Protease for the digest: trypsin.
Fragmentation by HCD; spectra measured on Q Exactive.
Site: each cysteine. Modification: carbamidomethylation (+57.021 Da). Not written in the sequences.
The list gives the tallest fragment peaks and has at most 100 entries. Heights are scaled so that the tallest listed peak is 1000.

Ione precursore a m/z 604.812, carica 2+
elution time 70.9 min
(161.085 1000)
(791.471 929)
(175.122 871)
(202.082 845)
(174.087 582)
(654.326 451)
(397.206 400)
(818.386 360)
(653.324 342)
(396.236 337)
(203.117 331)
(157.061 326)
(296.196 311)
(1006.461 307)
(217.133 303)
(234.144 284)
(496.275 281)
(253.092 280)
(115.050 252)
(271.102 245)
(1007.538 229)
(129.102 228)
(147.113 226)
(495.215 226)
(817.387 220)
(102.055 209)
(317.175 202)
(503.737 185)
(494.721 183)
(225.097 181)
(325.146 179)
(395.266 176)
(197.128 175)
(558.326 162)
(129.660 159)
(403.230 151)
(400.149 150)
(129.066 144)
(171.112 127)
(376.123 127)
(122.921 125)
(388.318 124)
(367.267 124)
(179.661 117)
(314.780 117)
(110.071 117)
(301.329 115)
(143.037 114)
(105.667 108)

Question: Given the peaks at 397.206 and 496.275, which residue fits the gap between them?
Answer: The step is 99.069; valine (V) has residue mass 99.068 and matches it.

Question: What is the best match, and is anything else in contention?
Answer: NSSEPVVVYSK
Match confidence: 99%
Other candidates: nothing close

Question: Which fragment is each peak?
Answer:
m/z 147.113: y1
m/z 234.144: y2
m/z 397.206: y3
m/z 496.275: y4
m/z 791.471: y7
m/z 396.236: y7^2+
m/z 1007.538: y9
m/z 202.082: b2
m/z 129.102: y1-H2O
m/z 271.102: b3-H2O
m/z 400.149: b4-H2O
m/z 174.087: a2
m/z 296.196: int. PVV
m/z 395.266: int. PVVV
m/z 558.326: int. PVVVY
m/z 102.055: Imm-E

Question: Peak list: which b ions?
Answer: b2.

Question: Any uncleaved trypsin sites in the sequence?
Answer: There are none.